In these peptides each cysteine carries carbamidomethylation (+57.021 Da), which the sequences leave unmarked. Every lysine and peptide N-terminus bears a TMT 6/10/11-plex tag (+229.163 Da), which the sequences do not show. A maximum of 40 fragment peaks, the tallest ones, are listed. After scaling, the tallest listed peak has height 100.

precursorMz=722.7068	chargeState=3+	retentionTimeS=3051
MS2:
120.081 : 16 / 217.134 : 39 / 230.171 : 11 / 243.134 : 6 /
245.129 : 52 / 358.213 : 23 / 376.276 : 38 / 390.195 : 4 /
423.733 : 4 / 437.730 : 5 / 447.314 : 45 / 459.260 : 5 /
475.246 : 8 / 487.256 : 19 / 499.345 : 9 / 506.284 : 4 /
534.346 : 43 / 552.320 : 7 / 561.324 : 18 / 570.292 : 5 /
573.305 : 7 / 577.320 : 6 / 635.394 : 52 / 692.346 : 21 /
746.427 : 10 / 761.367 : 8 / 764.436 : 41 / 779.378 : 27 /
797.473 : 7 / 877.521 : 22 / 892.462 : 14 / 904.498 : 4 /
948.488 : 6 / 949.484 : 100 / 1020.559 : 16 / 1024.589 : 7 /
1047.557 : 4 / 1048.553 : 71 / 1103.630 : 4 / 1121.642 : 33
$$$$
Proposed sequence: GLVPSNFVDFIQDNESR [uncertain, 60%]
Measured neutral mass: 2165.099 Da
Assignments: 120.081 (imm F); 230.171 (intact tag); 245.129 (y2-17); 499.345 (b3); 797.473 (b6)

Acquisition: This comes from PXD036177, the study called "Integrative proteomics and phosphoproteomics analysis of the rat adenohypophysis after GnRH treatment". The sample comes from Rattus norvegicus. Sample details: material: adenohypophysis; multiplexed conditions: negative control and GnRH (gonadorelin) treated. The sample was digested using trypsin. Data were collected with HCD fragmentation on Q Exactive HF.